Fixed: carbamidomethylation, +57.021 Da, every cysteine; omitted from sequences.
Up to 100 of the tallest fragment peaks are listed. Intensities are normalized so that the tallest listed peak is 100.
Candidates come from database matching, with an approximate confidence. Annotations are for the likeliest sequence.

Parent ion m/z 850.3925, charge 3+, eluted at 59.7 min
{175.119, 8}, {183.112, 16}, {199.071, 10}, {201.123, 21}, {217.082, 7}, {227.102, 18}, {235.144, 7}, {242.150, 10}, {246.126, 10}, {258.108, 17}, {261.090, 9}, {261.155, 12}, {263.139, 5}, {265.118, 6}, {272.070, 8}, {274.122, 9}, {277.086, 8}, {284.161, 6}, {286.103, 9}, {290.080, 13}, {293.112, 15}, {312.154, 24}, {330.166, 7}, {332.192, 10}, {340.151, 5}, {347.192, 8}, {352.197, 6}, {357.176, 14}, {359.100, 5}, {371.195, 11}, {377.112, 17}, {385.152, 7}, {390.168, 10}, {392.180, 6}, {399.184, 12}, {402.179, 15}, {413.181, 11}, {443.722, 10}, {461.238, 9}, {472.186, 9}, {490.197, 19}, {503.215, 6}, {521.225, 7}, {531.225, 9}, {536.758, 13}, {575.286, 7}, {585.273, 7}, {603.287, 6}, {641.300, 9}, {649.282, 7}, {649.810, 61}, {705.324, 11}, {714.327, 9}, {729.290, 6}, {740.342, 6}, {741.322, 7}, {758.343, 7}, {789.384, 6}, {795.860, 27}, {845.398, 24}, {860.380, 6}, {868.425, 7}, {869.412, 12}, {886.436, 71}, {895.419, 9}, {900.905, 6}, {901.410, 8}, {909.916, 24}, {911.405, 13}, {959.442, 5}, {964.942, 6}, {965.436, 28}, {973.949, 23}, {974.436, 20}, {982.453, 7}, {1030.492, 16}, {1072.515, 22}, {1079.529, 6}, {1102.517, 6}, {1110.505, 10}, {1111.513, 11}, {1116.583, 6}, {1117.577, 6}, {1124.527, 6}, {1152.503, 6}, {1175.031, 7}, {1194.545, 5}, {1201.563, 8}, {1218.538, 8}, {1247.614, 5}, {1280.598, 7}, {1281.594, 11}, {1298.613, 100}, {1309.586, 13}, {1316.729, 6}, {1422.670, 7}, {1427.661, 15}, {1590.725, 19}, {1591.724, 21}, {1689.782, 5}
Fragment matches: 261.155: y2 | 332.192: y3 | 461.238: y4 | 789.384: y7 | 886.436: y8 | 443.722: y8++ | 1072.515: y9 | 536.758: y9++ | 1201.563: y10 | 1298.613: y11 | 649.810: y11++ | 1427.661: y12 | 714.327: y12++ | 1590.725: y13 | 795.860: y13++ | 1689.782: y14 | 845.398: y14++ | 909.916: y15++ | 973.949: y16++ | 1030.492: y17++ | 1110.505: y18++ | 1175.031: y19++ | 1218.538: y20++ | 201.123: b2 | 330.166: b3 | 490.197: b4 | 603.287: b5 | 860.380: b7 | 959.442: b8 | 868.425: y8-H2O | 869.412: y8-NH3 | 1280.598: y11-H2O | 1281.594: y11-NH3 | 641.300: y11-NH3++ | 705.324: y12-H2O++ | 900.905: y15-H2O++ | 901.410: y15-NH3++ | 964.942: y16-H2O++ | 965.436: y16-NH3++ | 183.112: b2-H2O | 312.154: b3-H2O | 472.186: b4-H2O | 585.273: b5-H2O | 575.286: a5 | 199.071: int. SE-H2O | 217.082: int. SE | 227.102: int. EP | 235.144: int. VY-CO | 242.150: int. LQ | 246.126: int. CL-CO | 258.108: int. QE | 263.139: int. VY | 265.118: int. YE-CO | 272.070: int. EC-H2O | 274.122: int. CL | 290.080: int. EC | 293.112: int. YE | 357.176: int. QEV | 359.100: int. SEC-H2O | 371.195: int. LQE | 377.112: int. SEC | 390.168: int. YEP | 392.180: int. EVY | 402.179: int. CLQ | 413.181: int. PEW | 521.225: int. EVYE | 531.225: int. ECLQ | 1591.724: y13 isotope
Top candidate: LSECLQEVYEPEWPGRDEANK - 99%
Formula: C110H165N29O39S
Theoretical neutral mass: 2548.1540 Da
Explained intensity: 80%
Bond coverage: 17 of 20
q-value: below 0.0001
Protein match: Myc box-dependent-interacting protein 1 (Bin1, O08539)
Location: 82-102
Neutral mass: 2548.156 Da

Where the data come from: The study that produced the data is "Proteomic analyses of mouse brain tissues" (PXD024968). The origin of the sample is Mus musculus. The digestion used trypsin. Acquired on Q Exactive HF with HCD.